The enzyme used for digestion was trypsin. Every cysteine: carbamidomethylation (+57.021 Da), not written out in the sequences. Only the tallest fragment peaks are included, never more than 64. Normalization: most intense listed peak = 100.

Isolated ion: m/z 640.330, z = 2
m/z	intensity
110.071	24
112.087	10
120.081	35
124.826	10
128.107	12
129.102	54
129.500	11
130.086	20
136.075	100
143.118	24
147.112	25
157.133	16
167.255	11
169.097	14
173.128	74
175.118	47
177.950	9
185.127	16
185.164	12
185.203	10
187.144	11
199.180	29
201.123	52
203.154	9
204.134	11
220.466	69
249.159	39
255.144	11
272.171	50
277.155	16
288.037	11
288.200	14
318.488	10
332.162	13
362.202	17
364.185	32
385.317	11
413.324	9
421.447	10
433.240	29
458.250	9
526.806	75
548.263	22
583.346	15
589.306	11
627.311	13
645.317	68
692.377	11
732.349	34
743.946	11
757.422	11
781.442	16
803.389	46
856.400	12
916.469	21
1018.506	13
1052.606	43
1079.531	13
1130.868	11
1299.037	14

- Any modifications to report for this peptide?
  Yes, the peptide is modified: deamidation on N8.

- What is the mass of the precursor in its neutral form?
  Using (m/z − 1.00728) × 2, the mass is 1278.645 Da.

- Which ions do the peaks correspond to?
  y1 = 147.11; y2 = 204.13; y4 = 362.20; y5 = 433.24; y6 = 548.26; y7 = 645.32; y8 = 732.35; y9 = 803.39; y10 = 916.47; y11 = 1079.53; b2 = 201.12; b3 = 364.19; y1-H2O = 129.10; y1-NH3 = 130.09; y7-H2O = 627.31; a2 = 173.13; imm. Y = 136.08

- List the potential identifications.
  SIYIASPN(+0.98)AGTGK
Conf.: 99%
Not ruled out: none

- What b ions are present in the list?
  b2 and b3.

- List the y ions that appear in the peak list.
  y1, y2, y4, y5, y6, y7, y8, y9, y10 and y11.

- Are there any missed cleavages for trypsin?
  None present.

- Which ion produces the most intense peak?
  At m/z 136.075: imm. Y, corresponding to the immonium ion of tyrosine.